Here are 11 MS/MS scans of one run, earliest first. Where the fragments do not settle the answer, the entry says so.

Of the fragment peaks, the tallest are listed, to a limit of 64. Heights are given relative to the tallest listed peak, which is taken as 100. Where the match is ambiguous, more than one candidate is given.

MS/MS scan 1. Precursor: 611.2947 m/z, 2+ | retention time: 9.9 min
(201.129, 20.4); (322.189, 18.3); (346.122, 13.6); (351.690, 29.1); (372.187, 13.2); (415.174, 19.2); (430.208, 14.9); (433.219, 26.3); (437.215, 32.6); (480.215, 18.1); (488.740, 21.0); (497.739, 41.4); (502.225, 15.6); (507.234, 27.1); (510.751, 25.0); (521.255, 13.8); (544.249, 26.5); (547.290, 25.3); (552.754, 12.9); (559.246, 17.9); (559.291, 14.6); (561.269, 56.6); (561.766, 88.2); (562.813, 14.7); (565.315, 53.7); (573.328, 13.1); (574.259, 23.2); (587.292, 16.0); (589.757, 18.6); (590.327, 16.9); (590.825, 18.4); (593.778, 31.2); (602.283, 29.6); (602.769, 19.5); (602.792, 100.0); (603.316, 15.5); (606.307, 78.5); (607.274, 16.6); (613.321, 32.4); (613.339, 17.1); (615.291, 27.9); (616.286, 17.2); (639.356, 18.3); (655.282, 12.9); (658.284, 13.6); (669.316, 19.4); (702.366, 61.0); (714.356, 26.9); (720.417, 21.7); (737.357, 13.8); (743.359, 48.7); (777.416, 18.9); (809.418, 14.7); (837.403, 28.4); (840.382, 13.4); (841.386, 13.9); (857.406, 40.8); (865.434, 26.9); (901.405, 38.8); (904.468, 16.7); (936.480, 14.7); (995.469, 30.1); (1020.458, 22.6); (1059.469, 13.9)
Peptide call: VTYNHVNSMR via the M+1 peak [99%]
Explained peaks: 561.766 is y9^2+ M+1; 606.307 is y5; 561.269 is y9^2+; 743.359 is y6; 857.406 is y7; 602.283 is precursor-NH3^2+; 615.291 is b5; 507.234 is y4; 714.356 is b6; 1020.458 is y8; 415.174 is internal YNH; 587.292 is a5; 502.225 is y8-NH3^2+; 841.386 is y7-NH3 M+1; 840.382 is y7-NH3; 372.187 is y6^2+; 552.754 is y9-NH3^2+

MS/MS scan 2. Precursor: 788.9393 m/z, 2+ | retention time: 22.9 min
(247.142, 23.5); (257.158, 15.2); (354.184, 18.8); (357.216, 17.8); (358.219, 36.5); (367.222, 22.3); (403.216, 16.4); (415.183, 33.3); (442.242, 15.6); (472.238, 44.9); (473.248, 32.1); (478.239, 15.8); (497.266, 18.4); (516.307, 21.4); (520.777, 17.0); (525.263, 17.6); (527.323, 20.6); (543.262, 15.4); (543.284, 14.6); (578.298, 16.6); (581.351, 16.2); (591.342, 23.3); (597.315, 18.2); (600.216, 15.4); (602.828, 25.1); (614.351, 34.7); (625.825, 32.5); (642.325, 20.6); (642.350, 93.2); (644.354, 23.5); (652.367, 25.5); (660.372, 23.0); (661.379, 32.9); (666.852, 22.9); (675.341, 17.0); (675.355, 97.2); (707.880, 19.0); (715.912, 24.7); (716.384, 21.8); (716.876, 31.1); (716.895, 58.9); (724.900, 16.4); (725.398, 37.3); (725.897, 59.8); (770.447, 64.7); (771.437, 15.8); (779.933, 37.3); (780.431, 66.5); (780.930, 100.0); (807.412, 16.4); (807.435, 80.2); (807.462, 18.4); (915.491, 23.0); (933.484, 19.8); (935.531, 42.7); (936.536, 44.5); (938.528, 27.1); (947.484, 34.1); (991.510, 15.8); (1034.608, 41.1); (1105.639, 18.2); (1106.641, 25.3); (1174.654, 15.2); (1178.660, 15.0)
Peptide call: unassigned

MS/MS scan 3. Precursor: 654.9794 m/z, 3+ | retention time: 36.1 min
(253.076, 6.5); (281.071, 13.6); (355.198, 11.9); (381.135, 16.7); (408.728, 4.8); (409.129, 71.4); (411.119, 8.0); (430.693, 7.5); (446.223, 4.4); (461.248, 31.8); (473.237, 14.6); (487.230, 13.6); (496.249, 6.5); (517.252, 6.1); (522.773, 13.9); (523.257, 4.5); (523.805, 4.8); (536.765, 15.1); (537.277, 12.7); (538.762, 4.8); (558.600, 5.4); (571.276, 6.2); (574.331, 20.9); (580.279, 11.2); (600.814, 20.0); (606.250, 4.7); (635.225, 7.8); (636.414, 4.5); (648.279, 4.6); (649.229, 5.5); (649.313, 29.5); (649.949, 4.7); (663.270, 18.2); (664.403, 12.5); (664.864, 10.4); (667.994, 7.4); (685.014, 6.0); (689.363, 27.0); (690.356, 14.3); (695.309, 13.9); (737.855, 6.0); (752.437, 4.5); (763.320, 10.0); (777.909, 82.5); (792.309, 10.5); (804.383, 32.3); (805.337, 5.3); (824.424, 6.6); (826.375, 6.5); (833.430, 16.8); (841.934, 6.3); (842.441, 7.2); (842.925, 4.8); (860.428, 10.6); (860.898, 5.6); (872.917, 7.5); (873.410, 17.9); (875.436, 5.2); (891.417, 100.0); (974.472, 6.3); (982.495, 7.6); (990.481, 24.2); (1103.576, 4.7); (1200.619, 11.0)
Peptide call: C[+39.9949]HQPEKPLVSDDLTGQR [75%]
Explained peaks: 891.417 is y8; 777.909 is y14^2+; 409.129 is b3; 804.383 is y7; 461.248 is y4; 649.313 is precursor-NH3^3+; 689.363 is y6; 990.481 is y9; 574.331 is y5; 600.814 is y11^2+; 873.410 is y8-H2O; 833.430 is y15-NH3^2+; 381.135 is a3; 536.765 is b9^2+; 695.309 is b12^2+; 487.230 is b8^2+; 281.071 is b2; 664.403 is internal PEKPLV; 355.198 is internal PEK; 580.279 is b10^2+; 1200.619 is y11; 664.864 is y12^2+; 763.320 is b6; 635.225 is b5; 430.693 is b7^2+; 842.441 is y15^2+ M+1; 253.076 is a2; 841.934 is y15^2+; 571.276 is b10-H2O^2+; 1103.576 is y10

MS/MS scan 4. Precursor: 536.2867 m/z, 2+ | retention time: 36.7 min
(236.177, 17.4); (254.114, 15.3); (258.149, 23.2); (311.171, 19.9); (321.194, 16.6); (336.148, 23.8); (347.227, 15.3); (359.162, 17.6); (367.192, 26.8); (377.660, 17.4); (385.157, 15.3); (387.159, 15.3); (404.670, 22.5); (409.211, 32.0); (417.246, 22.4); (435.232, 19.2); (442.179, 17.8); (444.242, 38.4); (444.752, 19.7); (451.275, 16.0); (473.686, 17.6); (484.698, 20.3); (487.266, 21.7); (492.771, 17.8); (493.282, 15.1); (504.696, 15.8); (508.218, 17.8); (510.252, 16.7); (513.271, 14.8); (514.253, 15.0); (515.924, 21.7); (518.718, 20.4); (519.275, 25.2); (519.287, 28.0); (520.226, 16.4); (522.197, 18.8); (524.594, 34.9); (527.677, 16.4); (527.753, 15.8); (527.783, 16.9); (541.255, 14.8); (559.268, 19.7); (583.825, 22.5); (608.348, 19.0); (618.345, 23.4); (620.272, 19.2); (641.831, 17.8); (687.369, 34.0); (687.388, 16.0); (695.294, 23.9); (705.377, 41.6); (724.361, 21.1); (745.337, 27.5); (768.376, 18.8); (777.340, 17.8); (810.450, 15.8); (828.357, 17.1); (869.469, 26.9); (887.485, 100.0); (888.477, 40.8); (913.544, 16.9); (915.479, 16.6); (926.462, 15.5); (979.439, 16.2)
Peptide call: SPS[-18.0106]LSVGDISK [80%]; or SPSLS[-18.0106]VGDISK [10%]
The doubt is over which residue is modified.
Explained peaks under the best match: 887.485 is y9; 705.377 is y7; 444.242 is y9^2+; 687.369 is y7-H2O; 869.469 is y9-H2O; 367.192 is b4; 519.275 is y5; 618.345 is y6; 435.232 is y9-H2O^2+; 492.771 is y10^2+; 527.783 is precursor-NH3^2+; 254.114 is b3; 347.227 is y3

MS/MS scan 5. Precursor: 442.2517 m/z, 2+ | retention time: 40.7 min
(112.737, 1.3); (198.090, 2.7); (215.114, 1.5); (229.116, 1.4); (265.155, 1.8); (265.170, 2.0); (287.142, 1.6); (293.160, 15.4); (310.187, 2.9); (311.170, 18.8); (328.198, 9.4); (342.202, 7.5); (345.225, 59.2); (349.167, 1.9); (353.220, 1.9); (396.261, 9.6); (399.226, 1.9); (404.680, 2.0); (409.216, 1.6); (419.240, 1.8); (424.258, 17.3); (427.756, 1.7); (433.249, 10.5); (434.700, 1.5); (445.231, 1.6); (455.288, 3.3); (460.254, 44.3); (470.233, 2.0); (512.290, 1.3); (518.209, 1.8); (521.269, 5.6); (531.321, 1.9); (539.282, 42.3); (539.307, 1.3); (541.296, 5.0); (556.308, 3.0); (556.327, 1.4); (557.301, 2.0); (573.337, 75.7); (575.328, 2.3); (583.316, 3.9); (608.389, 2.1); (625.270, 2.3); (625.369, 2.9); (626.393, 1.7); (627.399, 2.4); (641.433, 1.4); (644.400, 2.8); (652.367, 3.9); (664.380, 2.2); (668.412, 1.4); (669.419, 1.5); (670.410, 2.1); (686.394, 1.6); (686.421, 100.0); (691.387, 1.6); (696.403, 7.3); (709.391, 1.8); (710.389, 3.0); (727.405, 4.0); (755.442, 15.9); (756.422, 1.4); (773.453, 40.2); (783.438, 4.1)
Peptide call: QS[-18.0106]IIDLGR [40%]; or QS[-18.0106]ILDLGR [40%]
These differ only by I and L, which have the same mass.
Explained peaks under the best match: 686.421 is y6; 573.337 is y5; 345.225 is y3; 460.254 is y4; 539.282 is b5; 311.170 is b3; 424.258 is b4; 755.442 is y7; 293.160 is b3-H2O; 433.249 is precursor-H2O^2+; 396.261 is a4; 328.198 is y3-NH3; 342.202 is internal IID; 521.269 is b5-H2O; 652.367 is b6; 455.288 is internal IIDL; 556.308 is y5-NH3; 198.090 is b2; 399.226 is internal IDLG; 709.391 is b7; 691.387 is b7-H2O; 215.114 is y2-NH3; 668.412 is y6-H2O

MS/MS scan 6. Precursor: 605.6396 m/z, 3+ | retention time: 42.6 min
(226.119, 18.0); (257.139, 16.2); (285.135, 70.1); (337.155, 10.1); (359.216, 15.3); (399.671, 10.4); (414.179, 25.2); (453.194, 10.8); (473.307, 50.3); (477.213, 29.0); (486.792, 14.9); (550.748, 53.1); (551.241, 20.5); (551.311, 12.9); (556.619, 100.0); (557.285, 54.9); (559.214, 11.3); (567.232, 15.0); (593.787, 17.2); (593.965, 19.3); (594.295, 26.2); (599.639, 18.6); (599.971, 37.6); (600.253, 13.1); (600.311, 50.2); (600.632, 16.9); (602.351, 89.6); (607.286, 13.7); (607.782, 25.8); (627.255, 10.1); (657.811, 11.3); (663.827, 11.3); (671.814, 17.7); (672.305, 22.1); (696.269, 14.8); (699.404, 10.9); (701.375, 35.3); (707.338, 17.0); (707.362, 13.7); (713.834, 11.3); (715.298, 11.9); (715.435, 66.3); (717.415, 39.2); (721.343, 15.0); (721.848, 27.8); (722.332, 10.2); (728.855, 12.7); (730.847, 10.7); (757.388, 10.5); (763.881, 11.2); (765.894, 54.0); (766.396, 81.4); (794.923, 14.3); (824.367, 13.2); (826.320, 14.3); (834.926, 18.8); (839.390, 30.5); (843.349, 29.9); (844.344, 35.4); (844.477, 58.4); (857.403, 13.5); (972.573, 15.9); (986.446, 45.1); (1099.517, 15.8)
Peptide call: unknown

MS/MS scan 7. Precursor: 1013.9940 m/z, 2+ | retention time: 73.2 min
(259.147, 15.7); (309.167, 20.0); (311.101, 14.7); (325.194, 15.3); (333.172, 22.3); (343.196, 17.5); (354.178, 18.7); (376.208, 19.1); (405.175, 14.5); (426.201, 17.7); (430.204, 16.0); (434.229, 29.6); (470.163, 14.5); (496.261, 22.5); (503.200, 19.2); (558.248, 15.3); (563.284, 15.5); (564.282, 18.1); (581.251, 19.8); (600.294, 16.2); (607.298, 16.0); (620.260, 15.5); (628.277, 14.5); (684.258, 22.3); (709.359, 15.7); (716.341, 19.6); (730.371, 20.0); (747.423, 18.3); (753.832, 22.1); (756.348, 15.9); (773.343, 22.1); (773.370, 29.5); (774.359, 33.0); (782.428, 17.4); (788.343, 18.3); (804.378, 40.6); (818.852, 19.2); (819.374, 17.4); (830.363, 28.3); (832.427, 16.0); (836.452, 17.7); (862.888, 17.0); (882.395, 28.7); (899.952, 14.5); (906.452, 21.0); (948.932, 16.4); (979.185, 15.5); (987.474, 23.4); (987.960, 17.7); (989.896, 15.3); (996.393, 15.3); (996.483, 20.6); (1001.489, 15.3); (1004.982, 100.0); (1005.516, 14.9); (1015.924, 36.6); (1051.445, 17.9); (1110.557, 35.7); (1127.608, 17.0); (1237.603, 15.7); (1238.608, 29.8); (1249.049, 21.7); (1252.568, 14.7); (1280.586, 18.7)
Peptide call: not identified

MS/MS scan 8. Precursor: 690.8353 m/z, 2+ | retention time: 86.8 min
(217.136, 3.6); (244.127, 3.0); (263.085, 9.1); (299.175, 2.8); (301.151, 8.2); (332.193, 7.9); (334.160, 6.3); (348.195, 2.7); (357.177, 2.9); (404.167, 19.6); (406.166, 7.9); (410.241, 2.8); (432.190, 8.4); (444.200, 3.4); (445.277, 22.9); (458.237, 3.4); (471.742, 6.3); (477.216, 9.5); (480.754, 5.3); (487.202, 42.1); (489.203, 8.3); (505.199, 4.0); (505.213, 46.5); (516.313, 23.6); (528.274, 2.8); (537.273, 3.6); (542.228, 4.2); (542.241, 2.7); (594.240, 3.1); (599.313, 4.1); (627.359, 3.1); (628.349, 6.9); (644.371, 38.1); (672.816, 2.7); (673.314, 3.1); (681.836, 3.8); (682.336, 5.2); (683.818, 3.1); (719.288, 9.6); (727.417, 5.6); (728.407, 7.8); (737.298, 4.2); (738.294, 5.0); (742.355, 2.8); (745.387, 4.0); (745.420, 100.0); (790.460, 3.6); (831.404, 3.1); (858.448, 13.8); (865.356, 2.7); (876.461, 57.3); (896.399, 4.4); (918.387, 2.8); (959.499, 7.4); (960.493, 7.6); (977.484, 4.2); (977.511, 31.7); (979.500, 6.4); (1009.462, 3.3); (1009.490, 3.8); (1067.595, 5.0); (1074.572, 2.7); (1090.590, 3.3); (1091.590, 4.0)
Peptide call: C[+39.9949]FLTMTQALNAK [75%]
Explained peaks: 745.420 is y7; 876.461 is y8; 505.213 is b4; 487.202 is b4-H2O; 644.371 is y6; 977.511 is y9; 516.313 is y5; 445.277 is y4; 404.167 is b3; 858.448 is y8-H2O; 719.288 is b6-H2O; 477.216 is a4; 263.085 is a2; 432.190 is internal MTQA; 301.151 is internal TQA; 332.193 is y3; 960.493 is y9-NH3; 959.499 is y9-H2O; 727.417 is y7-H2O; 682.336 is precursor-H2O^2+ M+1; 737.298 is b6; 1091.590 is y10 M+1; 681.836 is precursor-H2O^2+; 1090.590 is y10; 918.387 is b8-H2O; 865.356 is b7

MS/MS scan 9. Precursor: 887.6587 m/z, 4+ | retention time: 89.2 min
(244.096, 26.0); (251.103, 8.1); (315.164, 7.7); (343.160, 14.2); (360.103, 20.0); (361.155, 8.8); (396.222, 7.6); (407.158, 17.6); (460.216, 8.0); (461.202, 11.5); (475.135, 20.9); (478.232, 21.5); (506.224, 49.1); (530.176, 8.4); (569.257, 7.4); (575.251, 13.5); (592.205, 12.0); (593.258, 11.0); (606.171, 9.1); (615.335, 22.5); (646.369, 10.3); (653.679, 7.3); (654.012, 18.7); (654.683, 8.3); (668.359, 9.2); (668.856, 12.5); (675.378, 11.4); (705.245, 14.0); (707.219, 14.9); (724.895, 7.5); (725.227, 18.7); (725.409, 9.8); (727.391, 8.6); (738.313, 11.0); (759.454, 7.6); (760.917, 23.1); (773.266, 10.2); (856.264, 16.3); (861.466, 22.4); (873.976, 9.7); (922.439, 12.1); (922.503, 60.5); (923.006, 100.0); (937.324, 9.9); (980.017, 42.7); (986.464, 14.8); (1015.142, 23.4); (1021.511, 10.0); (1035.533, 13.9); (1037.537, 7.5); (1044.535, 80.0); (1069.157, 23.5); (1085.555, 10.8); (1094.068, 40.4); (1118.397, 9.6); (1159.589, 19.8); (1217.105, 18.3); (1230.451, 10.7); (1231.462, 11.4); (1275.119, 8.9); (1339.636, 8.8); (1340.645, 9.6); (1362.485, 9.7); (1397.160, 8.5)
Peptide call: unassigned

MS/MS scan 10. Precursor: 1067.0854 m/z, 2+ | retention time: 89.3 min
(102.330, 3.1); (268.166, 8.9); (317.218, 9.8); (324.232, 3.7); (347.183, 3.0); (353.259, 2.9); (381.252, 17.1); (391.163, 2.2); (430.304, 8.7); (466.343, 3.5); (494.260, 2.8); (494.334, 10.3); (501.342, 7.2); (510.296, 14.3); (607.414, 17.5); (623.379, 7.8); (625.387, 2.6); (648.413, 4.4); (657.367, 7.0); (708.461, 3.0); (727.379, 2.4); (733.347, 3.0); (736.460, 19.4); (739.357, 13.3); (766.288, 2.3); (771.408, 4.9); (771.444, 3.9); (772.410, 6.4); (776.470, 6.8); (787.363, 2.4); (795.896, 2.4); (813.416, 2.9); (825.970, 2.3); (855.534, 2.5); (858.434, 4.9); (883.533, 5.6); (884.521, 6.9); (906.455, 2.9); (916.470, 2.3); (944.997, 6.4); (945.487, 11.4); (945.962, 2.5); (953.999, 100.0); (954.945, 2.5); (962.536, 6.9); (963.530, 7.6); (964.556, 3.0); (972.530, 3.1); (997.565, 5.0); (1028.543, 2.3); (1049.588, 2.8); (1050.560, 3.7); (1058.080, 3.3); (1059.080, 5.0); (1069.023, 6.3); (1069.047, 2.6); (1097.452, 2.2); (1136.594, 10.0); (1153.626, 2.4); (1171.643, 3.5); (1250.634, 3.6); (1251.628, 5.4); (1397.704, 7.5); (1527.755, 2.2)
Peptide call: not identified

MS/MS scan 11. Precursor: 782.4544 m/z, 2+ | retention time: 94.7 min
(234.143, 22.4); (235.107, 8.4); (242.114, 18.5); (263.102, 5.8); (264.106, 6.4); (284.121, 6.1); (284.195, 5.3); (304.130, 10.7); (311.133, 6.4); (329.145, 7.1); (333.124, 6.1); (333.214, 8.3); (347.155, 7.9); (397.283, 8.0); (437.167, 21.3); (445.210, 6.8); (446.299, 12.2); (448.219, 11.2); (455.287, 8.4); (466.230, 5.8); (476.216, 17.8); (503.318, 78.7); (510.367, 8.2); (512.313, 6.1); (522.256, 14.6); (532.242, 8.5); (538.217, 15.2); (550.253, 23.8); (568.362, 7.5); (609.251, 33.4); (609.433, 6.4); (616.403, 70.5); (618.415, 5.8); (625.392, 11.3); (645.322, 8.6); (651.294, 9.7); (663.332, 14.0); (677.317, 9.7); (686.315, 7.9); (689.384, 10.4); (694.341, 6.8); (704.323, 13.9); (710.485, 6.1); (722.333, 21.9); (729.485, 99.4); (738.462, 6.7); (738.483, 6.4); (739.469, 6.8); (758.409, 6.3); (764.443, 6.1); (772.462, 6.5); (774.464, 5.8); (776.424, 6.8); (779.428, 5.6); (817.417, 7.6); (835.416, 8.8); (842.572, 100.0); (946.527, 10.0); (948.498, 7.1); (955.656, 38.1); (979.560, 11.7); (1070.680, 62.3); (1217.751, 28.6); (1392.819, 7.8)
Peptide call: no confident match

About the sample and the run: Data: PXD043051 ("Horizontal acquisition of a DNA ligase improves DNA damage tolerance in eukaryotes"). Material from Adineta vaga was analysed. Sample details: material: whole animal soluble protein extract. Protein cleavage by trypsin. Instrument = timsTOF Pro.